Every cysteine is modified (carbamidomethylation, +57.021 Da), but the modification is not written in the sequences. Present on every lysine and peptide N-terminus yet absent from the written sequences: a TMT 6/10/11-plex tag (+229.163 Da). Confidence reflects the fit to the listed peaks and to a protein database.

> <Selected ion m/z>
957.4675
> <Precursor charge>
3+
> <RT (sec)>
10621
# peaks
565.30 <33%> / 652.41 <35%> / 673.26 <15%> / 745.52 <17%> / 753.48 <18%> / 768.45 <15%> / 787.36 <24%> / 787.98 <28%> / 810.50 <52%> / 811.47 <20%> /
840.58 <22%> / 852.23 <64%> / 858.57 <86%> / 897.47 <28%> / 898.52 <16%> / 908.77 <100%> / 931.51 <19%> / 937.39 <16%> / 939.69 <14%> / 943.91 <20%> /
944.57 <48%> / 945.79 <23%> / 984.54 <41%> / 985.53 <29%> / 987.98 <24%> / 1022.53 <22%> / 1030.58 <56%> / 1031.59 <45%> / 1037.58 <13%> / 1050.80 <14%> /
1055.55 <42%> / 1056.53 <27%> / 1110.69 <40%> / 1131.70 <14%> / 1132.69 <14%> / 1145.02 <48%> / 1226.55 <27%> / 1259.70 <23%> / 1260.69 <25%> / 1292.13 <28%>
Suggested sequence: PM[Oxidation]FFYVTQGQEEIASSGTSYLNR, 0.99
PTMs: oxidation on M2; Elemental formula: C125[13C]4H193N30[15N]O41S; Monoisotopic mass: 2869.3796 Da; Mass error: +0.4 ppm; Matched intensity: 60%; Protein's organism: Homo sapiens; Measured neutral mass: 2869.381 Da
Fragment annotation: [(565.30, "y4"), (652.41, "y5"), (753.48, "y6"), (810.50, "y7"), (897.47, "y8"), (984.54, "y9"), (1055.55, "y10"), (768.45, "b4"), (931.51, "b5"), (1030.58, "b6"), (1131.70, "b7"), (1259.70, "b8"), (787.36, "b11²⁺"), (852.23, "b12²⁺"), (908.77, "b13²⁺"), (943.91, "b14²⁺"), (1037.58, "y10-H2O"), (1050.80, "b17-H2O²⁺"), (811.47, "y7 M+1"), (898.52, "y8 M+1"), (985.53, "y9 M+1"), (1031.59, "b6 M+1"), (1056.53, "y10 M+1")]

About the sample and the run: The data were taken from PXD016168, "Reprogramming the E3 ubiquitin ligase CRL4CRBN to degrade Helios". Species sampled: Homo sapiens. Conditions of this sample: run type: fraction series; strain: Jurkat; material: cells; health: T-cell acute lymphoblastic leukemia cell line; time: 4 hours; tmt channels: vehicle (DMSO) x3, ALV1 1 µM, ALV2 1 µM; fraction: 24. Cleaved with trypsin. Fragmentation was carried out by CID, with Orbitrap Fusion Lumos as the instrument. Low-resolution MS/MS; allow 0.5 m/z on fragment masses.